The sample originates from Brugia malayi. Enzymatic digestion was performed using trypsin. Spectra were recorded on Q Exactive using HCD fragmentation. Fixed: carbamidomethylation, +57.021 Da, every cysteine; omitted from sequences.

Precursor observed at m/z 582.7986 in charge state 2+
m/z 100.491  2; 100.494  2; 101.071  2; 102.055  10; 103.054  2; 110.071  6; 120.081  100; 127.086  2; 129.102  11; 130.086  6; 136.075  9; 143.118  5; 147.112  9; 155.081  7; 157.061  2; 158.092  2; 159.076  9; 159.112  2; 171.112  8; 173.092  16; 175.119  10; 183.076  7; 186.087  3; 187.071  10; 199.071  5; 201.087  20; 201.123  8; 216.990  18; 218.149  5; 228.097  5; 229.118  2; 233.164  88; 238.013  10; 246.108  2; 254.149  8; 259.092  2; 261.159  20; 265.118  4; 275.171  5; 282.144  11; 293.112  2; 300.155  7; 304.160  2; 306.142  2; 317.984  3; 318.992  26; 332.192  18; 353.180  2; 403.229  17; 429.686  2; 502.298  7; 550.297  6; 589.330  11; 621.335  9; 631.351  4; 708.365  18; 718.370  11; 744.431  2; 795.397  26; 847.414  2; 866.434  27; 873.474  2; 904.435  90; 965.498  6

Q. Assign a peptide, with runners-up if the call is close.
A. FIGEESVAGGAK (99%)

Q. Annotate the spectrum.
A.
F immonium	120.081
y10	904.435
a2	233.164
b2	261.159
y4	332.192
y5	403.229
internal-IGE-H2O	282.144
y1-H2O	129.102
y7	589.330
y8	718.370
E immonium	102.055
internal-GE	187.071
y1	147.112
internal-GE-CO	159.076
y2-NH3	201.123
internal-IG	171.112
y6	502.298
internal-IGE	300.155
y1-NH3	130.086
y3	275.171
internal-IG-CO	143.118
y2	218.149
internal-AGG	186.087
y9	847.414
internal-EE	259.092

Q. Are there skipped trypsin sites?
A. It has none.

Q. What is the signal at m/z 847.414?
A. m/z 847.414 = y9; the last 9 residues (EESVAGGAK), charge 1+.

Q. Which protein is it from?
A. Inositol-1-monophosphatase (Bm3350, A0A1I9G5X7), residues 108 to 119 (not unique: other genes encoding it, 1).

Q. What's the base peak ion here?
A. Peak at m/z 120.081, assigned F immonium: the immonium ion of phenylalanine.